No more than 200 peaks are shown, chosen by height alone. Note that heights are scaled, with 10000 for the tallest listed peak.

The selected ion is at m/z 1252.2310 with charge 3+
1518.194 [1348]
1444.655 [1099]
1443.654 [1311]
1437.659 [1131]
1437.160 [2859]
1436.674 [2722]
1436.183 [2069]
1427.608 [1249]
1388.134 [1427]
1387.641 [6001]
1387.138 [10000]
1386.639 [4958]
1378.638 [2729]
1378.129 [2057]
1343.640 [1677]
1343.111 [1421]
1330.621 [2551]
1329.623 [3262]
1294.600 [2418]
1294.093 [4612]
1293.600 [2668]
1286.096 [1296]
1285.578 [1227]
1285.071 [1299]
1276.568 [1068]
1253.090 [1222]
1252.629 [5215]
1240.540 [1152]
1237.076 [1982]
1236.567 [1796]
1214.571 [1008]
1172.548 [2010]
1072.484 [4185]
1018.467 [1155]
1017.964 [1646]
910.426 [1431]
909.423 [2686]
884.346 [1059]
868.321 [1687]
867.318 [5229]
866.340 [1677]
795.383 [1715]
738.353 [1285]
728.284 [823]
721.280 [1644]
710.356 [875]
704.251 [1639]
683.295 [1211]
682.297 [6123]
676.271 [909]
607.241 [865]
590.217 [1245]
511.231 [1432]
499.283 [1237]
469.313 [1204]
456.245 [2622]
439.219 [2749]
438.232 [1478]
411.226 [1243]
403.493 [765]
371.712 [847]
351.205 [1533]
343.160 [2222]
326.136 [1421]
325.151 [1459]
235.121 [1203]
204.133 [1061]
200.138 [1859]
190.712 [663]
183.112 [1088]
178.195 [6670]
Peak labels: y2 = 204.133, y3 = 351.205, y4 = 511.231, y6 = 682.297, y7 = 795.383, y8 = 909.423, y9 = 1072.484, y12 = 1329.623, y18++ = 1017.964, y21++ = 1172.548, y23++ = 1236.567, y24++ = 1293.600, y25++ = 1343.111, y26++ = 1386.639, y27++ = 1436.183, b3 = 343.160, b4 = 456.245, b5 = 607.241, b6 = 721.280, b7 = 884.346, y13-NH3 = 1427.608, y24-NH3++ = 1285.071, y26-NH3++ = 1378.129, b3-H2O = 325.151, b3-NH3 = 326.136, b4-H2O = 438.232, b4-NH3 = 439.219, b5-NH3 = 590.217, b6-NH3 = 704.251, b7-H2O = 866.340, b7-NH3 = 867.318, a2 = 200.138, y6 isotope = 683.295, b7-NH3 isotope = 868.321, y8 isotope = 910.426, y18++ isotope = 1018.467, y23++ isotope = 1237.076, y24-NH3++ isotope = 1285.578, y24++ isotope = 1294.093, y24++ 2nd isotope = 1294.600, y12 isotope = 1330.621, y26-NH3++ isotope = 1378.638, y26++ isotope = 1387.138, y26++ 2nd isotope = 1387.641, y26++ 3rd isotope = 1388.134, y27++ isotope = 1436.674
Suggested sequence: QVDLC[Trioxidation]NYVSVNGATAHPHIENDGTVYNIGNC[Carbamidomethyl]FGK
Confidence in the match: 0.90
Next best: none
Molecular formula: C159H240N46O56S2; Calculated monoisotopic mass: 3753.6788 Da; Precursor error: -2.0 ppm; Backbone bonds with an ion: 19 of 33; Protein's organism: Homo sapiens; Neutral mass: 3753.671 Da

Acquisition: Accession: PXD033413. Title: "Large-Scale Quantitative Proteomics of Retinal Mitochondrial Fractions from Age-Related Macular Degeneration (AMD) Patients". In terms of species, the sample is from Homo sapiens. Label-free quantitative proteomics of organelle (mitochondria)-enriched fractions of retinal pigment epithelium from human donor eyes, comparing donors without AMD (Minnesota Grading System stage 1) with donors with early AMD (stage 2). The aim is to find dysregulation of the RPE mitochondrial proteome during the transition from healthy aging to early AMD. Proteins were proteolysed with trypsin. These spectra were measured on Orbitrap Fusion Lumos.